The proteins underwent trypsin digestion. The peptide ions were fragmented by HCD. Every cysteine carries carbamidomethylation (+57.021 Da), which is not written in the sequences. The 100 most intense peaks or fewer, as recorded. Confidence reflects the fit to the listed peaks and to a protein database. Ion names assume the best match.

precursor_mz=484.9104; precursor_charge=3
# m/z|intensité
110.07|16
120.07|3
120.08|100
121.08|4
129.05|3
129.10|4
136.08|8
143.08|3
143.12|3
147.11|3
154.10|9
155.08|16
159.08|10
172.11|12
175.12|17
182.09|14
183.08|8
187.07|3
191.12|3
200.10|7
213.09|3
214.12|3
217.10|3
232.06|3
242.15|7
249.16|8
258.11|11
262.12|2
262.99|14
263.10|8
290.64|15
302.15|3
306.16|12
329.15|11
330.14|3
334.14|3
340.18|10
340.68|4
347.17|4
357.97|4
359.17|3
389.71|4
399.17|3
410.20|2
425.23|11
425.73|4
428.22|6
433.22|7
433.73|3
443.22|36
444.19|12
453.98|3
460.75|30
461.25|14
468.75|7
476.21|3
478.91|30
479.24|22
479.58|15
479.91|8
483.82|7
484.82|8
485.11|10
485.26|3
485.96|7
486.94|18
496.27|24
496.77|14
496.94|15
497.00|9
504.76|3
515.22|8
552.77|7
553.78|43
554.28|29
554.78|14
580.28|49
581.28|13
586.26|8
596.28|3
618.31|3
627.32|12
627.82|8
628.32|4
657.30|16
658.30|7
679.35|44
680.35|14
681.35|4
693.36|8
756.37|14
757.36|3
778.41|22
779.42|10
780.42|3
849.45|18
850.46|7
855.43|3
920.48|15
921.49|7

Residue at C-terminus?
Arginine, R.

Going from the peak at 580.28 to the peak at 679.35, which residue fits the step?
The gap comes to 99.07. The residue that fits is valine (V), residue mass 99.07.

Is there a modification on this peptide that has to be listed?
Reportable modification: yes; deamidation on N4.

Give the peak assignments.
175.12 = y1 +R | 306.16 = y2 +M | 443.22 = y3 +H | 580.28 = y4 +H | 290.64 = y4 2+ | 679.35 = y5 +V | 340.18 = y5 2+ | 778.41 = y6 +V | 389.71 = y6 2+ | 849.45 = y7 +A | 425.23 = y7 2+ | 920.48 = y8 +A | 460.75 = y8 2+ | 496.27 = y9 2+ +A | 553.78 = y10 2+ +N[+0.9840] | 627.32 = y11 2+ +F | 200.10 = b2 +QA | 347.17 = b3 +F | 182.09 = b2-H2O | 183.08 = b2-NH3 | 330.14 = b3-NH3 | 444.19 = b4-H2O | 515.22 = b5-H2O | 586.26 = b6-H2O | 657.30 = b7-H2O | 756.37 = b8-H2O | 855.43 = b9-H2O | 172.11 = a2 | 478.91 = parent-H2O 3+ | 143.08 = internal-AA | 159.08 = internal-N[+0.9840]A-CO | 187.07 = internal-N[+0.9840]A | 214.12 = internal-AAA | 242.15 = internal-AAV | 258.11 = internal-N[+0.9840]AA | 263.10 = internal-FN[+0.9840] | 329.15 = internal-N[+0.9840]AAA | 334.14 = internal-AFN[+0.9840] | 110.07 = imm(H) | 120.08 = imm(F) | 121.08 = imm(F) M+1 | 340.68 = y5 2+ M+1 | 425.73 = y7 2+ M+1 | 461.25 = y8 2+ M+1 | 479.24 = parent-H2O 3+ M+1 | 479.58 = parent-H2O 3+ M+2 | 479.91 = parent-H2O 3+ M+3 | 496.77 = y9 2+ M+1 | 554.28 = y10 2+ M+1 | 554.78 = y10 2+ M+2 | 581.28 = y4 M+1 | 627.82 = y11 2+ M+1 | 628.32 = y11 2+ M+2 | 658.30 = b7-H2O M+1 | 680.35 = y5 M+1 | 681.35 = y5 M+2 | 779.42 = y6 M+1 | 780.42 = y6 M+2 | 850.46 = y7 M+1 | 921.49 = y8 M+1

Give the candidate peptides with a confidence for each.
  QAFN[+0.9840]AAAVVHHMR [near certain, 99%]

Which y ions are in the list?
y1, y2, y3, y4, y5, y6, y7, y8, y9, y10 and y11.

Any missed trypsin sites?
None.